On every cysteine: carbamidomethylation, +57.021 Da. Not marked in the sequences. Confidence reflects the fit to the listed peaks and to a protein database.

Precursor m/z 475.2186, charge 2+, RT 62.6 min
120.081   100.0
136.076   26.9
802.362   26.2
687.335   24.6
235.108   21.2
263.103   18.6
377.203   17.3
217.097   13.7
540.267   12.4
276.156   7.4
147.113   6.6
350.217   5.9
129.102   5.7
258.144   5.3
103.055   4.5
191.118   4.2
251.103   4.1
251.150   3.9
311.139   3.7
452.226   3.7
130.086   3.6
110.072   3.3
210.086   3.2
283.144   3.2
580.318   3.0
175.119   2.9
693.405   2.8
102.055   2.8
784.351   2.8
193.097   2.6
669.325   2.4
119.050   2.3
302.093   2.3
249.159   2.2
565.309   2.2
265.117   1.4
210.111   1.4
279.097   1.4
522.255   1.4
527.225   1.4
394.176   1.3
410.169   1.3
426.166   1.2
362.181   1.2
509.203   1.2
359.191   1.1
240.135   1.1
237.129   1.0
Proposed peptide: FDFYTEK, 99%
Mods: none
Chemical formula: C46H60N8O14
Cleavages seen: 6 of 6
Observed mass: 948.423 Da
Ions assigned:
147.113: y1
276.156: y2
377.203: y3
540.267: y4
687.335: y5
802.362: y6
263.103: b2
410.169: b3
129.102: y1-H2O
130.086: y1-NH3
258.144: y2-H2O
359.191: y3-H2O
522.255: y4-H2O
669.325: y5-H2O
784.351: y6-H2O
235.108: a2
265.117: int YT
283.144: int FY-CO
311.139: int FY
426.166: int DFY
102.055: Imm-E
120.081: Imm-F
136.076: Imm-Y

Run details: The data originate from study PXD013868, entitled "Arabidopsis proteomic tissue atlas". Source species: Arabidopsis thaliana. Sample details: strain: Columbia-0; genotype: wild type. The sample was digested using trypsin. Measured on Q Exactive HF (HCD).